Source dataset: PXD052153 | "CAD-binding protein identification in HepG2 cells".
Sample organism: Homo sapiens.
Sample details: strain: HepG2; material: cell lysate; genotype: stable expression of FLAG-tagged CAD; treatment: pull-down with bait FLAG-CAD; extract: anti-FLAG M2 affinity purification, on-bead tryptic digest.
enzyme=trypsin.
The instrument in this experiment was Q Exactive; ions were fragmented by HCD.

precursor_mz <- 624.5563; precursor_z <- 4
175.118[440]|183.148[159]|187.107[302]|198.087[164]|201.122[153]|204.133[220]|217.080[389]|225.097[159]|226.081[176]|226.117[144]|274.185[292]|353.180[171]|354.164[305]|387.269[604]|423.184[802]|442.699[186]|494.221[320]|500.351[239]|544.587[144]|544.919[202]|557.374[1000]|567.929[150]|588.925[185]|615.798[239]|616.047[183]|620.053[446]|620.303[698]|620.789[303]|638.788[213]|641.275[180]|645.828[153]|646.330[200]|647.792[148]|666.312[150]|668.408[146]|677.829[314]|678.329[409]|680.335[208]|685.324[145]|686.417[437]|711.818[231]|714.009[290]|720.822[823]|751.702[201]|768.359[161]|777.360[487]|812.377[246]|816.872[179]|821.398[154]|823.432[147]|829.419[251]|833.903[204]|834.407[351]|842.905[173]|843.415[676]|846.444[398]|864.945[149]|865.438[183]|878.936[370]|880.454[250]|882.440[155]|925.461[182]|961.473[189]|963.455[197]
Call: QNLSKEELIAELQDC[+57.0215]EGLIVR with a potassium ion in place of a proton (+37.956 Da) (unlocalised)
Match confidence: 90%
From protein: D-3-phosphoglycerate dehydrogenase (PHGDH, O43175)
Location: 34-54
Precursor neutral mass: 2494.196 Da
Peak annotations: 175.118 = y1, 201.122 = internal LS, 225.097 = b2-H2O, 226.081 = b2-NH3, 274.185 = y2, 387.269 = y3, 500.351 = y4, 557.374 = y5, 620.053 = p-H2O++++, 620.303 = p-NH3++++, 638.788 = b11-NH3++, 668.408 = y6-H2O, 686.417 = y6, 711.818 = y12-H2O++, 714.009 = y18+++, 720.822 = y12++, 751.702 = y19+++, 768.359 = y13-H2O++, 777.360 = y13++, 812.377 = b7-NH3, 816.872 = b14-NH3++, 829.419 = y7-NH3, 833.903 = y14++, 834.407 = y14++ isotope, 846.444 = y7, 925.461 = b8-NH3, 961.473 = y8